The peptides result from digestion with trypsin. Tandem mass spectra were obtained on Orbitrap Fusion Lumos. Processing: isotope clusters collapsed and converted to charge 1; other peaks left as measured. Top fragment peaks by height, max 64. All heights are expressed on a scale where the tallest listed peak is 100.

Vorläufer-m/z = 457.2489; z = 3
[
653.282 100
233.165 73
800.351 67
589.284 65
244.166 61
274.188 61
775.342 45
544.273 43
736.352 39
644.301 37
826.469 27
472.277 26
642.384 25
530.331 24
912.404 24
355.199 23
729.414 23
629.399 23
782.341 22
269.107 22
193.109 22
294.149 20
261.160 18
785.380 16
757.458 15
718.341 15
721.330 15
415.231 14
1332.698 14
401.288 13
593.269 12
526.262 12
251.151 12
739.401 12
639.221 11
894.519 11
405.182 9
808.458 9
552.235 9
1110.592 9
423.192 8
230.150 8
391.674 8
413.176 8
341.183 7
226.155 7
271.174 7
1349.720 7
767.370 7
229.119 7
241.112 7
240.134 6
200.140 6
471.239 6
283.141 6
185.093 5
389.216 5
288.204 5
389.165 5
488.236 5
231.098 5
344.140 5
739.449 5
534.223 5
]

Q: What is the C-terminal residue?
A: Lysine, K.

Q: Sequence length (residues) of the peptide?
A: The peptide has 13 residues.

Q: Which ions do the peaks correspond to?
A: y2 244.166; b5 544.273; y8 826.469; y4 472.277; y6 642.384; y3-18 355.199; y7 729.414; b8 785.380; b4 415.231; b5-18 526.262; y8-18 808.458; y2-18 226.155; b8-18 767.370

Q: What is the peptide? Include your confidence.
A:
  KSQAEPSGIVEPK (99%)

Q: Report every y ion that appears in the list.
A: y2, y4, y6, y7 and y8.

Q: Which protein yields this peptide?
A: Nucleolar protein NET1 (NET1, P47035), residues 505 to 517.

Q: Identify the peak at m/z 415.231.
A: Peak m/z 415.231 -> b4: the first 4 residues (KSQA), charge 1+.